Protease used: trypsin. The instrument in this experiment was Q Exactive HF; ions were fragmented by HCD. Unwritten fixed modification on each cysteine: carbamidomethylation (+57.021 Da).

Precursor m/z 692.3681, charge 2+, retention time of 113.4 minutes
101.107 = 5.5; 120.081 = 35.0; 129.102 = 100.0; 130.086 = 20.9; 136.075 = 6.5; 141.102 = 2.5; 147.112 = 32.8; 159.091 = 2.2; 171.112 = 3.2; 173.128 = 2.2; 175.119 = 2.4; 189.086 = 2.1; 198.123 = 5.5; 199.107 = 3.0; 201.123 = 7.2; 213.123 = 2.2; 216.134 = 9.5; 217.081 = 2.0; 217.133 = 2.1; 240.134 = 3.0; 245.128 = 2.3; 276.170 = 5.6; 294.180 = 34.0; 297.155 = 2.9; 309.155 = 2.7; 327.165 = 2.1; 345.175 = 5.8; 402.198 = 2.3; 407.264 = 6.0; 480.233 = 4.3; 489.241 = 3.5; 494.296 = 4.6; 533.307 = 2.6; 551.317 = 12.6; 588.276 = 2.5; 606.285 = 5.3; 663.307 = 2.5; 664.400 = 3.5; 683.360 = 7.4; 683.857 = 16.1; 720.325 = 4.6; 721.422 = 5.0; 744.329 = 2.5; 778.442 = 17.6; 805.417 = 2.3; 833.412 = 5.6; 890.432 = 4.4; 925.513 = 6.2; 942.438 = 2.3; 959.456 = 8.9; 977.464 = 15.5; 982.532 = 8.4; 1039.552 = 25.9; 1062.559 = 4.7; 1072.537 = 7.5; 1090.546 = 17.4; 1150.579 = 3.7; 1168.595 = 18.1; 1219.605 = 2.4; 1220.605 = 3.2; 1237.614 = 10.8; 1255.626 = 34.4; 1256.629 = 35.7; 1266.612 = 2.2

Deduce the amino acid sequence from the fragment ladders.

The precursor's neutral mass is 1382.722 Da, given m/z 692.3681 and charge 2+.

y series, read from the C-terminus, starting from water plus a proton (19.018):
y1 147.112: +128.094 = K
y2 294.180: +147.068 = F
y3 407.264: +113.084 = L/I
y4 494.296: +87.032 = S
y5 551.317: +57.021 = G
y6 664.400: +113.083 = L/I
y7 721.422: +57.022 = G
y8 778.442: +57.020 = G
y9 925.513: +147.071 = F
y10 982.532: +57.019 = G
y11 1039.552: +57.020 = G
y12 1168.595: +129.043 = E
y13 1255.626: +87.031 = S
From the final y ion to the whole peptide (MH+): 128.10 = K

b series, read from the N-terminus, beginning at a proton (1.007):
b2 216.134: +215.127 = a mass that would fit K + S
b3 345.175: +129.041 = E
b4 402.198: +57.023 = G
b6 606.285: +204.087 = a mass that would fit F + G
b7 663.307: +57.022 = G
b8 720.325: +57.018 = G
b9 833.412: +113.087 = L/I
b10 890.432: +57.020 = G
b11 977.464: +87.032 = S
b12 1090.546: +113.082 = L/I
b13 1237.614: +147.068 = F
Taking water and the last b ion from MH+ leaves 128.10 = K

Match = KSEGGFGGLGSLFK, mass (calc.) = 1382.719 Da. Note that the steps do not separate L from I.

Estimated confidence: 99%
What each peak is: 129.102 [y1-H2O] | 1256.629 [y13 13C] | 120.081 [Imm-F] | 1255.626 [y13] | 294.180 [y2] | 147.112 [y1] | 1039.552 [y11] | 130.086 [y1-NH3] | 1168.595 [y12] | 778.442 [y8] | 1090.546 [b12] | 683.857 [prec-NH3^2] | 977.464 [b11] | 551.317 [y5] | 1237.614 [b13] | 216.134 [b2] | 959.456 [b11-H2O] | 982.532 [y10] | 1072.537 [b12-H2O] | 683.360 [prec-H2O^2] | 201.123 [internal-SL] | 925.513 [y9] | 407.264 [y3] | 345.175 [b3] | 276.170 [y2-H2O] | 833.412 [b9] | 198.123 [b2-H2O] | 101.107 [a1] | 606.285 [b6] | 721.422 [y7] | 1062.559 [a12] | 494.296 [y4] | 720.325 [b8] | 890.432 [b10] | 480.233 [b11-H2O^2] | 1150.579 [y12-H2O] | 489.241 [b11^2] | 664.400 [y6] | 1220.605 [b13-H2O 13C] | 171.112 [internal-GL] | 199.107 [b2-NH3] | 533.307 [y5-H2O] | 588.276 [b6-H2O] | 663.307 [b7] | 1219.605 [b13-H2O] | 402.198 [b4] | 805.417 [a9] | 173.128 [internal-SL-CO] | 189.086 [internal-SE-CO] | 327.165 [b3-H2O] | 217.081 [internal-SE]